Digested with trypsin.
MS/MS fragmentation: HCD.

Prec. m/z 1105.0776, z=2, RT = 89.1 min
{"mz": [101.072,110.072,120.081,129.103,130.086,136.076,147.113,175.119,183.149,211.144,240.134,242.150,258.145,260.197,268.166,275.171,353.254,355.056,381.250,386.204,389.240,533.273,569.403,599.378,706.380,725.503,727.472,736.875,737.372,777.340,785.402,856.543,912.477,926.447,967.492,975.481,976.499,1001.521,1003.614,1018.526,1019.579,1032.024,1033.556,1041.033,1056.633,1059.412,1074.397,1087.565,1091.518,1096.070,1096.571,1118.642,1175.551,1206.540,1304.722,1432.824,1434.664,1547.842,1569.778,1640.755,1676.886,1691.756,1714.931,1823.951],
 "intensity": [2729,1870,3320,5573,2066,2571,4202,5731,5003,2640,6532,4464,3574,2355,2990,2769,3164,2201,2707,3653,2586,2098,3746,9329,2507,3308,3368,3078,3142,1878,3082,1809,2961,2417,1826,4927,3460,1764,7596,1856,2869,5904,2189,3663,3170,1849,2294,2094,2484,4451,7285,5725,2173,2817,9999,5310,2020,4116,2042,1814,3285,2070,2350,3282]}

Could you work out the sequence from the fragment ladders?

The precursor sits at m/z 1105.0776 with charge 2+, so the neutral mass is 2208.141 Da.

y ladder (C-terminus first), start = water + proton (19.018):
y1 147.113: +128.095 = K
y2 260.197: +113.084 = L/I
y ion 569.403: +309.206 = unidentified residues
y ion 725.503: +156.100 = R
y ion 856.543: +131.040 = M
y ion 1003.614: +147.071 = F
y ion 1118.642: +115.028 = D
y ion 1304.722: +186.080 = W
y ion 1432.824: +128.102 = K
y ion 1547.842: +115.018 = D
y ion 1676.886: +129.044 = E
y ion 1823.951: +147.065 = F
Last y ion to whole peptide (MH+): 385.20 = unidentified residues

b ions in order from the N-terminus, measured from a proton (1.007):
b ion 258.145: +257.138 = a gap that fits E + K, or R + T (order open)
b ion 386.204: +128.059 = Q
b ion 533.273: +147.069 = F
b ion 777.340: +244.067 = a gap that fits D + E (order open)
b ion 1091.518: +314.178 = a gap that fits K + W (order open)
b ion 1206.540: +115.022 = D
b ion 1640.755: +434.215 = unidentified residues

Partial sequence: <gap 257.138>QFEDKWDFMR<gap 309.206>LK. Any L could be I.

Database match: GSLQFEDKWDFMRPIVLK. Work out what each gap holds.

The gap of 257.138 is GSL, calculated 257.138.
The gap of 309.206 is PIV, calculated 309.205.
Peptide mass: 2208.140 Da (calculated).

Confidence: 0.99
Peak annotations:
  101.072 immonium Q
  120.081 immonium F
  129.103 y1-H2O
  130.086 y1-NH3
  147.113 y1
  183.149 int PI-CO
  211.144 int PI
  240.134 b3-H2O
  242.150 int LQ
  258.145 b3
  260.197 y2
  386.204 b4
  533.273 b5
  569.403 y5
  725.503 y6
  777.340 b7
  856.543 y7
  912.477 y14++
  975.481 b16++
  1003.614 y8
  1032.024 b17++
  1091.518 b9
  1096.070 precursor-H2O++
  1096.571 precursor-NH3++
  1118.642 y9
  1206.540 b10
  1304.722 y10
  1432.824 y11
  1547.842 y12
  1640.755 b13
  1676.886 y13
  1823.951 y14